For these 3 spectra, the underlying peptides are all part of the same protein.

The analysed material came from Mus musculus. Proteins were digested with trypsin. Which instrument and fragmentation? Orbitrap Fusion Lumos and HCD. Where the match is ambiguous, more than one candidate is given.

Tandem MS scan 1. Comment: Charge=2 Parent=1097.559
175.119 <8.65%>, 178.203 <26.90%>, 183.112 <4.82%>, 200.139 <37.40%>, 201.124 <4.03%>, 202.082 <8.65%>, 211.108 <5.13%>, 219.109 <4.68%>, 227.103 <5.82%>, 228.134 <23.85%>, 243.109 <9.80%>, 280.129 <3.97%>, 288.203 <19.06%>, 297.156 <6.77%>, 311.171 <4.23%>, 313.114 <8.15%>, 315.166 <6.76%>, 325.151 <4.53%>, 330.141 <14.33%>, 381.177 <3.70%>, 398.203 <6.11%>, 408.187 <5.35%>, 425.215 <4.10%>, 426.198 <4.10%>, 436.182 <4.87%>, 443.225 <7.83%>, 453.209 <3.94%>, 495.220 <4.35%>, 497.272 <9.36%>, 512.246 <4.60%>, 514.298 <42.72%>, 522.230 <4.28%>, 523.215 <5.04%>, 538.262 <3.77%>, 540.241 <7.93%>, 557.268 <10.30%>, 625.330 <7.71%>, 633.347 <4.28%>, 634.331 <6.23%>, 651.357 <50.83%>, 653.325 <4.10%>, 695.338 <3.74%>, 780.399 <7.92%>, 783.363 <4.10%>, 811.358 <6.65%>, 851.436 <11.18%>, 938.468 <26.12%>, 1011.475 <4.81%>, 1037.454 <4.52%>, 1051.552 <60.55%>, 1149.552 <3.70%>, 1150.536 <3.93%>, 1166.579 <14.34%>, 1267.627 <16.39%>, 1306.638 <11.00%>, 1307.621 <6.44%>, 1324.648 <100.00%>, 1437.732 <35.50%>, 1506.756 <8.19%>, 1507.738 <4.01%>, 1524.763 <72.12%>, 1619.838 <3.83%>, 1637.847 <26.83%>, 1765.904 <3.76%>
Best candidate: NISNQLSIGTDISAEHPELR
Estimated confidence: 99%
Matched peaks: y1 at 175.119; IS-H2O internal at 183.112; a2 at 200.139; IS internal at 201.124; SN internal at 202.082; b2-NH3 at 211.108; PE internal at 227.103; b2 at 228.134; NQ internal at 243.109; y2 at 288.203; b3-H2O at 297.156; b3 at 315.166; SNQ internal at 330.141; ISNQ internal at 443.225; y4-NH3 at 497.272; y4 at 514.298; b5-NH3 at 540.241; b5 at 557.268; y5-H2O at 633.347; y5-NH3 at 634.331; y5 at 651.357; b6-NH3 at 653.325; y6 at 780.399; y7 at 851.436; y8 at 938.468; y9 at 1051.552; y10-NH3 at 1149.552; y10 at 1166.579; y11 at 1267.627; y12-H2O at 1306.638; y12-NH3 at 1307.621; y12 at 1324.648; y13 at 1437.732; y14-H2O at 1506.756; y14-NH3 at 1507.738; y14 at 1524.763; y15-H2O at 1619.838; y15 at 1637.847; y16 at 1765.904

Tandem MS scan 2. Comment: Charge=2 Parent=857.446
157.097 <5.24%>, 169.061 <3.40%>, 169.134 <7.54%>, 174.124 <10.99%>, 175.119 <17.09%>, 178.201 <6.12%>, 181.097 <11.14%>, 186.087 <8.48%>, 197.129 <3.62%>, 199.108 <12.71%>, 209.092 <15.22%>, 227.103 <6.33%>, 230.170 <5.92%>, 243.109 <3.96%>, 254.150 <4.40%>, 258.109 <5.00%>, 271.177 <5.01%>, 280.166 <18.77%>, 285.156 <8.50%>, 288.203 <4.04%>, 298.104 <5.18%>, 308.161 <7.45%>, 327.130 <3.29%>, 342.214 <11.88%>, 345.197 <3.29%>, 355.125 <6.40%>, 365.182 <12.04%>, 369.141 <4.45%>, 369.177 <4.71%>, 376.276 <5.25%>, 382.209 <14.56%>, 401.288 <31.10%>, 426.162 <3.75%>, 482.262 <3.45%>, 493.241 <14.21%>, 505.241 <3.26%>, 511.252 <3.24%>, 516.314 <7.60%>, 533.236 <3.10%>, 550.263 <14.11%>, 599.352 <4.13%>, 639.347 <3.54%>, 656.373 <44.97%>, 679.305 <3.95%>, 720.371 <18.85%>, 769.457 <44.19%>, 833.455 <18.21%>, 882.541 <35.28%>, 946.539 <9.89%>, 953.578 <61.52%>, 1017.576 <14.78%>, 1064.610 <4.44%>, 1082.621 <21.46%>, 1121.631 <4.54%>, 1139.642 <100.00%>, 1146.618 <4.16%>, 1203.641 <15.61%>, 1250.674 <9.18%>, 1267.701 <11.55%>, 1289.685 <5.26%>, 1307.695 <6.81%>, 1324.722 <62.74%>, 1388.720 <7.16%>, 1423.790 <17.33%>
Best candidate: EPVGQGEALLGM[+15.9949]DLLR
Estimated confidence: 99%
Matched peaks: y1 at 175.119; a2 at 199.108; b2-H2O at 209.092; b2 at 227.103; GQG internal at 243.109; PVG internal at 254.150; GEA internal at 258.109; y2-NH3 at 271.177; VGQ internal at 285.156; y2 at 288.203; b3-H2O at 308.161; b4-H2O at 365.182; PVGQ internal at 382.209; y3 at 401.288; b5-H2O at 493.241; b5 at 511.252; y4 at 516.314; b6-H2O at 550.263; y5-CH4SO at 599.352; y6-CH4SO at 656.373; b7-H2O at 679.305; y6 at 720.371; y7-CH4SO at 769.457; y7 at 833.455; y8-CH4SO at 882.541; y8 at 946.539; y9-CH4SO at 953.578; y9 at 1017.576; y10-CH4SO at 1082.621; y11-CH4SO at 1139.642; y10 at 1146.618; y11 at 1203.641; y12-CH4SO at 1267.701; y13-CH4SO at 1324.722; y13 at 1388.720; y14-CH4SO at 1423.790

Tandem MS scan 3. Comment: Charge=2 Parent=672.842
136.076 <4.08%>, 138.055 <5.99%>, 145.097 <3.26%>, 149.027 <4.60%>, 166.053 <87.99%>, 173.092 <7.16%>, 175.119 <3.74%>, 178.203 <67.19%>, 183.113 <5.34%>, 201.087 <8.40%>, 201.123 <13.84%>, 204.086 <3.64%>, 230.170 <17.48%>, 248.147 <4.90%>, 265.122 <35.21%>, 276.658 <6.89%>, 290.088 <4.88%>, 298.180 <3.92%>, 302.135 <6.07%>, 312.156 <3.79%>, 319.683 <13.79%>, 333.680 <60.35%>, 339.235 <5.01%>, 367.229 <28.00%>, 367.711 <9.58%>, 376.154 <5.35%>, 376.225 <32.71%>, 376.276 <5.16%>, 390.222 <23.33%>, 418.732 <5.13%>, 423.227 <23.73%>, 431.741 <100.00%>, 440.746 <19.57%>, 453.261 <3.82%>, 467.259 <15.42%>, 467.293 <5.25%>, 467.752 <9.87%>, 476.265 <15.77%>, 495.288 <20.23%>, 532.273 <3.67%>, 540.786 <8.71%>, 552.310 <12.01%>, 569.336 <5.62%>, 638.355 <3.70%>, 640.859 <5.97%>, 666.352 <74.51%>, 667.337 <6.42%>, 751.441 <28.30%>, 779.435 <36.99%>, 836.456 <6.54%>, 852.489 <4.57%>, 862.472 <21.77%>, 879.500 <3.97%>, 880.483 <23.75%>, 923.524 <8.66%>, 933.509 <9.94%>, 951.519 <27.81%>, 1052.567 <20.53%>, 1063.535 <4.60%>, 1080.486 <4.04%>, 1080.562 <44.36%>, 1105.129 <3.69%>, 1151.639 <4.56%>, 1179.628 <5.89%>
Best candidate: [+229.1629]-HQGNITAEVM[+15.9949]
Estimated confidence: 99%
Matched peaks: TA-CO internal at 145.097; y1 at 166.053; TA internal at 173.092; AE internal at 201.087; y2-CH4SO at 201.123; tag ion at 230.170; y2 at 265.122; TAE internal at 302.135; a1 at 339.235; b1 at 367.229; y3-H2O at 376.154; b5^2 at 390.222; b6-H2O^2 at 431.741; b6^2 at 440.746; b7-H2O^2 at 467.259; a2 at 467.293; b7-NH3^2 at 467.752; b7^2 at 476.265; b2 at 495.288; b8-NH3^2 at 532.273; b8^2 at 540.786; b3 at 552.310; a4 at 638.355; b4 at 666.352; a5 at 751.441; b5 at 779.435; a6 at 852.489; b6-H2O at 862.472; b6 at 880.483; a7 at 923.524; b7-H2O at 933.509; b7 at 951.519; a8 at 1052.567; b8-NH3 at 1063.535; b8 at 1080.562; a9 at 1151.639; b9 at 1179.628

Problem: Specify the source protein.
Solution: Secernin-2 (Scrn2, Q8VCA8).

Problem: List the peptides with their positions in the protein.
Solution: EPVGQGEALLGMDLLR (104-119), NISNQLSIGTDISAEHPELR (190-209), HQGNITAEVM (256-265).

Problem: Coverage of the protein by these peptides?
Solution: 46 of 425 residues covered (11%).